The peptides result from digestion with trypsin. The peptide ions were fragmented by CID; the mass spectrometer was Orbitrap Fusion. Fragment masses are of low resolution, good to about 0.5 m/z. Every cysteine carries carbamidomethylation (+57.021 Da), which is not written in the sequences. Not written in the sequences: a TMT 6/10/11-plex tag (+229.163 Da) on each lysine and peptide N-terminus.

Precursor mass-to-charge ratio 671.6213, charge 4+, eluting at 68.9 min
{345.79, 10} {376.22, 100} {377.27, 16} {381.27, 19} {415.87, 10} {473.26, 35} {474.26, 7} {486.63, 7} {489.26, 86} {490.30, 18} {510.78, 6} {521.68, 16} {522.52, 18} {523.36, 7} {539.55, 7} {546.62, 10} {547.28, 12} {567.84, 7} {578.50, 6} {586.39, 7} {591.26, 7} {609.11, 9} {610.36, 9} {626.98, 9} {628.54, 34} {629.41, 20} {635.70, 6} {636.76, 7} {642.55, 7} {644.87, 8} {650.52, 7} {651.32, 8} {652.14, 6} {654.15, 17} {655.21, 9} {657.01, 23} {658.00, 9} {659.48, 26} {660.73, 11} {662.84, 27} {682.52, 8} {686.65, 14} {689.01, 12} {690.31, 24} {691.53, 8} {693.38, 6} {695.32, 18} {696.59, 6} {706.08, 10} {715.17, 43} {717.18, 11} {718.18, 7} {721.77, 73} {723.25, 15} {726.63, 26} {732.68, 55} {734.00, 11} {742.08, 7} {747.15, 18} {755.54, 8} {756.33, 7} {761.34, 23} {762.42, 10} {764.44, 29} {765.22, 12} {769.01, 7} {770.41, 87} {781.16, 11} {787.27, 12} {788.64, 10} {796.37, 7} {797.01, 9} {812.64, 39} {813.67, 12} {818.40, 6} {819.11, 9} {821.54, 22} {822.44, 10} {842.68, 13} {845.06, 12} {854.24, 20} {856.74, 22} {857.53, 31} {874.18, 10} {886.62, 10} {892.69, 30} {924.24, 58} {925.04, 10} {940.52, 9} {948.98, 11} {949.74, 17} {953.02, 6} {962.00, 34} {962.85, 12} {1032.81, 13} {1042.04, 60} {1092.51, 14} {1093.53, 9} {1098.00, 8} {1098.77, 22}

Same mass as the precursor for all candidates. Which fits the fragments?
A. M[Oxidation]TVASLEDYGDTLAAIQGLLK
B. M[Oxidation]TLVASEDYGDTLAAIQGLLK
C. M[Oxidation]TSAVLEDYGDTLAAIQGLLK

B fits best.

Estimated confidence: 99%
Interpreted peaks:
376.22 y1
489.26 y2
659.48 y4
578.50 y9(2+)
715.17 y12(2+)
796.37 y13(2+)
962.00 y16(2+)
591.26 b3
690.31 b4
761.34 b5
1092.51 b8
657.01 b10(2+)
821.54 b13(2+)
856.74 b14(2+)
948.98 b16(2+)
1098.00 b19(2+)
770.41 y5-NH3
953.02 y16-H2O(2+)
628.54 y10(2+) or b9(2+)
377.27 y1 iso1
490.30 y2 iso1
762.42 b5 iso1
1093.53 b8 iso1